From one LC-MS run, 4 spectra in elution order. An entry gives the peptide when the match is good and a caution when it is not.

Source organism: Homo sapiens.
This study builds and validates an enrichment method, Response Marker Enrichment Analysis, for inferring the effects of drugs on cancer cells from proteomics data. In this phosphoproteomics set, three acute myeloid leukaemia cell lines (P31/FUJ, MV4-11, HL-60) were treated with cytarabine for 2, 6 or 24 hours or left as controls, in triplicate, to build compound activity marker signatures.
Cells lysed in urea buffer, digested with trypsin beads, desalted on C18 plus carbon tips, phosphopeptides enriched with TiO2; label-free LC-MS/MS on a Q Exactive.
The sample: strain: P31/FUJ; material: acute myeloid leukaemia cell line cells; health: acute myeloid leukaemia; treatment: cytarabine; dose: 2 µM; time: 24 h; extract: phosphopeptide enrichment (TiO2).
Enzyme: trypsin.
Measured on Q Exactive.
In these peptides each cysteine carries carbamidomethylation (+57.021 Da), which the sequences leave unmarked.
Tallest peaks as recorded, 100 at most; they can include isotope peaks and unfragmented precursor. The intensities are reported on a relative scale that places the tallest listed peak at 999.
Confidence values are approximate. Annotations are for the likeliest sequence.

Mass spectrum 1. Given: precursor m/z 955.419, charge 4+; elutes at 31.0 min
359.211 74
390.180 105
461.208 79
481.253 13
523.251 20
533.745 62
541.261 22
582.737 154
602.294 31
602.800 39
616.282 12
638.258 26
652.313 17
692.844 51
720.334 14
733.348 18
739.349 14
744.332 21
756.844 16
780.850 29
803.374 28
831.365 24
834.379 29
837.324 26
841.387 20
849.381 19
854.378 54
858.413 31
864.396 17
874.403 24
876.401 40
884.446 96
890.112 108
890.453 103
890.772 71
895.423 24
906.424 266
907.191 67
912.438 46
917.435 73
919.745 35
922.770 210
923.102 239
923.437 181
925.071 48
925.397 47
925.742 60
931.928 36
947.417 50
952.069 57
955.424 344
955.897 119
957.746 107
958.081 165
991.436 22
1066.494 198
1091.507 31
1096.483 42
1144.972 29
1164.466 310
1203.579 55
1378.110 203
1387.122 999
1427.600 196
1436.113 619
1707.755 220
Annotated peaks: 1387.122 (y26-H3PO4^2); 1436.113 (y26^2); 955.424 (parent^4); 1164.466 (y10); 1066.494 (y10-H3PO4); 1427.600 (y26-NH3^2); 958.081 (y26^3 M+1); 582.737 (y10^2); 957.746 (y26^3); 390.180 (b3); 461.208 (b4); 533.745 (y10-H3PO4^2); 1096.483 (y30^3); 834.379 (b16^2); 1144.972 (y20^2); 638.258 (y11-H2O^2); 837.324 (y7); 831.365 (b8-H2O); 744.332 (b7-H2O); 849.381 (b8); 652.313 (y6-H3PO4); 739.349 (y7-H3PO4); 616.282 (b6-NH3)
Sequence: NFQAATESVPNSGNIHNGSLEQTEEPETSSHS(+79.97)PSR
Probability correct: 0.60
Next best: NFQAATESVPNSGNIHNGSLEQTEEPETSS(+79.97)HSPSR, probability 0.20; NFQAATESVPNSGNIHNGSLEQTEEPETS(+79.97)SHSPSR, probability 0.05
The fragments leave the site open.

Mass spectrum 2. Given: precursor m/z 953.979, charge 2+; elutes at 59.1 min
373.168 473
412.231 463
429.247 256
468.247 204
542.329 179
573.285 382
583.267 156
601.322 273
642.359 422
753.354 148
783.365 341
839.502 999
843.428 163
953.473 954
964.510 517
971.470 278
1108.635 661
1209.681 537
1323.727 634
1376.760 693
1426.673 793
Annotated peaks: 839.502 (y8); 1108.635 (y11-H3PO4); 1323.727 (y13-H3PO4); 1209.681 (y12-H3PO4); 373.168 (b4); 429.247 (y4); 468.247 (b5-H2O); 542.329 (y5); 583.267 (b6-NH3)
Sequence: SGLDLNTSLS(+79.97)PSLLQPGK
Probability correct: 0.50
Next best: SGLDLNTS(+79.97)LSPSLLQPGK, probability 0.35
The fragments leave the site open.

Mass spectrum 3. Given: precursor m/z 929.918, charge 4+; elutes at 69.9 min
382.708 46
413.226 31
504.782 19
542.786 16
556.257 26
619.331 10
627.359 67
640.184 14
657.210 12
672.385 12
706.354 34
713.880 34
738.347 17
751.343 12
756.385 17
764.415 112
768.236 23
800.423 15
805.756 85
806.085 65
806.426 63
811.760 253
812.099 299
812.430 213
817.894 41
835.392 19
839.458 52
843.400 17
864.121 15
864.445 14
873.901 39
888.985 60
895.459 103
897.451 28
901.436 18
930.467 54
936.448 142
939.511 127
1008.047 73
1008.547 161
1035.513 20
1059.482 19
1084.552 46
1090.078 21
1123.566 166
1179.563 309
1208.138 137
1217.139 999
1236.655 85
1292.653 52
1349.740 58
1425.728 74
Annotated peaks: 1217.139 (y21^2); 812.099 (y21^3 M+1); 811.760 (y21^3); 812.430 (y21^3 M+2); 1123.566 (y9); 1008.547 (y8); 1208.138 (y21-H2O^2); 939.511 (y16^2); 764.415 (y6); 895.459 (y7); 1236.655 (y10); 1008.047 (y17^2); 627.359 (y5); 888.985 (y15^2); 1349.740 (y11); 839.458 (y14^2); 382.708 (y6^2); 413.226 (y3); 504.782 (y8^2); 657.210 (b7-H3PO4)
Sequence: GGQS(+79.97)DDDEDEGVPASYHTVSLQLLDLMHTLHTR
Probability correct: 0.85

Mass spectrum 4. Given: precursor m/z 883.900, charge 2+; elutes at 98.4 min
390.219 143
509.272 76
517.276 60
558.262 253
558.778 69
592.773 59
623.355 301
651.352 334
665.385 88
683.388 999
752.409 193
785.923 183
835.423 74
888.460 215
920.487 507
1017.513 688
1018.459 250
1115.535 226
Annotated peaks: 683.388 (y6); 920.487 (y9-H3PO4); 651.352 (b6-H3PO4); 558.262 (y10^2); 1018.459 (y9); 1115.535 (y10); 752.409 (y7-H3PO4); 390.219 (y3); 509.272 (y10-H3PO4^2); 592.773 (y11-H3PO4^2)
Sequence: (-17.03)-QFLIS(+79.97)PPAS(+79.97)PPVGWK
Probability correct: 0.90